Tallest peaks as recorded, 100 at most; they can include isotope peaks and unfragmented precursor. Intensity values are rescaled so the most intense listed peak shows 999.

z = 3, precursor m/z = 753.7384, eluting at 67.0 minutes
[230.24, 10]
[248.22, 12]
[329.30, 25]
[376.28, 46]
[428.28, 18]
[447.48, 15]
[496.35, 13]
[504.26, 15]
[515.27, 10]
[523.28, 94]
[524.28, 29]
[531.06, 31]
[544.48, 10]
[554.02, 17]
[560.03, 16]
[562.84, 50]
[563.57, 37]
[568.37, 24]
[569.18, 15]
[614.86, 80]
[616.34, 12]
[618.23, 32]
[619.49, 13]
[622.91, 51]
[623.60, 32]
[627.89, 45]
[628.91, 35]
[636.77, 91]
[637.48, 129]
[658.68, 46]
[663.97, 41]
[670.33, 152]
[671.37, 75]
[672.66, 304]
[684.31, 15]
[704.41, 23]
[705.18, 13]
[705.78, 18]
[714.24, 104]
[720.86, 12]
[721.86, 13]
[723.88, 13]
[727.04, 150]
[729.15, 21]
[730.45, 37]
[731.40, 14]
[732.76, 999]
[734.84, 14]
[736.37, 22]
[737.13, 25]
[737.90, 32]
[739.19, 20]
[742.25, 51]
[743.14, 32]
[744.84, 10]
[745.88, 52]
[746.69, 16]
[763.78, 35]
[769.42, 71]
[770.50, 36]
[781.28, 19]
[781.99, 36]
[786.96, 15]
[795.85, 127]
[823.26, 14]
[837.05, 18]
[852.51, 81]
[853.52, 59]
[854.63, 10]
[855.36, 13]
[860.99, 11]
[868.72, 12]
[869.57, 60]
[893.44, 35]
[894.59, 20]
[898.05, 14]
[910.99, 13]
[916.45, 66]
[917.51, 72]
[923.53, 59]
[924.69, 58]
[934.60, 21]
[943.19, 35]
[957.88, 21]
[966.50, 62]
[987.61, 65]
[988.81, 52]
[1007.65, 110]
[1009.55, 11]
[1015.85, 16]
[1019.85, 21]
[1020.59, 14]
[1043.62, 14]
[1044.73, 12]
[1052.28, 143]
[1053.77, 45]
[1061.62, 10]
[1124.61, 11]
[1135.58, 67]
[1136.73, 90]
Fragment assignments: 376.28 y1, 523.28 y2, 670.33 y3, 769.42 y4, 987.61 y6, 562.84 y7^2, 329.30 b1, 730.45 b5, 893.44 b6, 1007.65 b7, 1135.58 b8, 568.37 b8^2, 636.77 b9^2, 672.66 b10^2, 745.88 b11^2, 795.85 b12^2, 524.28 y2 13C, 671.37 y3 13C, 731.40 b5 13C, 770.50 y4 13C, 894.59 b6 13C
Match: [TMT6plex]-VVSTNYNQHAM[Oxidation]VFFK[TMT6plex] (prob. 0.99)
Chemical formula: C98[13C]8H161N23[15N]2O27S
Calculated monoisotopic mass: 2258.1924 Da
Bond coverage: 11 of 14
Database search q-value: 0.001
Source protein: Neutrophil gelatinase-associated lipocalin (LCN2, P80188)
Protein positions: 130-144
Organism: Homo sapiens

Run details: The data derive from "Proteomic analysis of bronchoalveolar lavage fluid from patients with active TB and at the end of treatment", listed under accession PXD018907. Taxon: Homo sapiens. Sample conditions: material: bronchoalveolar lavage fluid supernatant; mixed groups: active TB pretreatment and end of treatment in one TMT set; extract: albumin and IgG depleted, C18 StageTip fractionated peptides; fraction: fraction 9. The proteins underwent trypsin digestion. Instrument and fragmentation method: Orbitrap Fusion Lumos, CID. Fragments were measured at unit resolution, so match them within 0.5 m/z.